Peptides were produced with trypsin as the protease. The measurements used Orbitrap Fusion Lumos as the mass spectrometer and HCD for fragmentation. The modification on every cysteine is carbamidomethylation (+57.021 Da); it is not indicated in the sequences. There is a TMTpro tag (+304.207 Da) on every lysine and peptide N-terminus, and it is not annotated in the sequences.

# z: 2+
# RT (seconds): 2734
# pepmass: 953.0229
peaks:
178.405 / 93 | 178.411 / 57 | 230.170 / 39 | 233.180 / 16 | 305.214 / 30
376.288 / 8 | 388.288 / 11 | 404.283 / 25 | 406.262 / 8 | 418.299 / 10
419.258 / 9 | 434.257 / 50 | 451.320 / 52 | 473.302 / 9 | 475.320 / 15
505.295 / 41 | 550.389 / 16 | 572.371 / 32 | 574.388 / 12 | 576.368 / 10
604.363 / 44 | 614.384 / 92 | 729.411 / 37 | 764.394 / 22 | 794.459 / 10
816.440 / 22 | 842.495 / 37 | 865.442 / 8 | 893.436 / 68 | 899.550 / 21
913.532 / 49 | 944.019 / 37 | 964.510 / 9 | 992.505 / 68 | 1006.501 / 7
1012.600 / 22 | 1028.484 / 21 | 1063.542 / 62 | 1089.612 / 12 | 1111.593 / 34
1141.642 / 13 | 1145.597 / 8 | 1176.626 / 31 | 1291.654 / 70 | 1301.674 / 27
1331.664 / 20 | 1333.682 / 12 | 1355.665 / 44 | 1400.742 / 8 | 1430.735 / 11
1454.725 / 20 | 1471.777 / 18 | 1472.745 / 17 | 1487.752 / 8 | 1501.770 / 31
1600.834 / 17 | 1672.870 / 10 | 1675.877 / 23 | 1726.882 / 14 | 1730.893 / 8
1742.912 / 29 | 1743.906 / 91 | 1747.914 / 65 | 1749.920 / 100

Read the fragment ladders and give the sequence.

Precursor neutral mass is 1904.031 Da (m/z 953.0229, charge state 2+).

The y ions, taken from the C-terminus, build up from water plus a proton (19.018):
y1 451.320: +432.302 = K(+304.21)
y2 614.384: +163.064 = Y
y3 729.411: +115.027 = D
y4 842.495: +113.084 = L/I
y5 913.532: +71.037 = A
y6 1012.600: +99.068 = V
y7 1141.642: +129.042 = E
y8 1301.674: +160.032 = C(+57.02)
y9 1400.742: +99.068 = V
y10 1471.777: +71.035 = A
Subtract the last y ion from the whole peptide (MH+): 433.26 = E with the terminal +304.21

In the b series, reading runs from the N-terminus and begins at a proton (1.007):
b1 434.257: +433.250 = E with the terminal +304.21
b2 505.295: +71.038 = A
b3 604.363: +99.068 = V
b4 764.394: +160.031 = C(+57.02)
b5 893.436: +129.042 = E
b6 992.505: +99.069 = V
b7 1063.542: +71.037 = A
b8 1176.626: +113.084 = L/I
b9 1291.654: +115.028 = D
b10 1454.725: +163.071 = Y
Delta (MH+ - H2O - last b): 432.30 = K(+304.21)

Spectrum assigned to EAVCEVALDYK (calc. 1904.021 Da). Telling L from I takes more than these masses.

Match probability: 0.99
Assignments:
m/z 305.214: tag ion
m/z 406.262: a1
m/z 434.257: b1
m/z 451.320: y1
m/z 505.295: b2
m/z 576.368: a3
m/z 604.363: b3
m/z 614.384: y2
m/z 729.411: y3
m/z 764.394: b4
m/z 842.495: y4
m/z 865.442: a5
m/z 893.436: b5
m/z 913.532: y5
m/z 944.019: prec-H2O++
m/z 964.510: a6
m/z 992.505: b6
m/z 1012.600: y6
m/z 1063.542: b7
m/z 1141.642: y7
m/z 1176.626: b8
m/z 1291.654: b9
m/z 1301.674: y8
m/z 1400.742: y9
m/z 1454.725: b10
m/z 1471.777: y10